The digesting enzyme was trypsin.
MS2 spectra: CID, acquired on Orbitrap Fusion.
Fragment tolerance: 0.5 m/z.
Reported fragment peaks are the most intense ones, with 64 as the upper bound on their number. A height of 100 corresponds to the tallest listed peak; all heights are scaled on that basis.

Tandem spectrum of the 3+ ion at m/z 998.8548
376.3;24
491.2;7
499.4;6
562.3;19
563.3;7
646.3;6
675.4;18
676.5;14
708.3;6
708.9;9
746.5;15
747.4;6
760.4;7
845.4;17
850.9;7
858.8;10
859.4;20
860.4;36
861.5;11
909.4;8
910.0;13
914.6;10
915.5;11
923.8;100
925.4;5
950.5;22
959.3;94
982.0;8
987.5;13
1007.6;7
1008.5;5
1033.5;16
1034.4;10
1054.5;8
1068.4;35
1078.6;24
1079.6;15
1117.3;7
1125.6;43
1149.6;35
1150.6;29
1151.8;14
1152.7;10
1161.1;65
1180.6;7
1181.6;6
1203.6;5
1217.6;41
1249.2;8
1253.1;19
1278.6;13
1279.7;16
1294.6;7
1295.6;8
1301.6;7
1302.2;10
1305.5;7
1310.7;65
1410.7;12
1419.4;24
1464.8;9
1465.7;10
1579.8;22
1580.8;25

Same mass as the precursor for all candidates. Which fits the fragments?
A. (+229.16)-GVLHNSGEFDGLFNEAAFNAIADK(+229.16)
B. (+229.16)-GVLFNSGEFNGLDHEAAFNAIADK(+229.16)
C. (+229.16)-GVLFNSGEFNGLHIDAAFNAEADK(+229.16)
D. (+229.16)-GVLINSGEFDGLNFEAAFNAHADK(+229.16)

(+229.16)-GVLFNSGEFNGLDHEAAFNAIADK(+229.16), labeled B. b and y ions that find a matching peak: 20 for A, 28 for B, 19 for C and 9 for D.

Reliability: 0.99
Fragment matches:
376.3	y1
491.2	y2
499.4	b3
562.3	y3
563.3	y3 M+1
646.3	b4
675.4	y4
708.3	y11^2
746.5	y5
747.4	y5 M+1
760.4	b5
850.9	y14^2
859.4	b14^2
860.4	y6
861.5	y6 M+1
914.6	b15-18^2
923.8	b15^2
959.3	b16^2
982.0	y16^2
1007.6	y7
1008.5	y7 M+1
1033.5	b8
1034.4	b8 M+1
1068.4	b18^2
1078.6	y8
1079.6	y8 M+1
1149.6	y9
1150.6	y9 M+1
1180.6	b9
1217.6	b21^2
1253.1	b22^2
1278.6	y10
1294.6	b10
1464.8	b12
1465.7	b12 M+1
1579.8	b13
1580.8	b13 M+1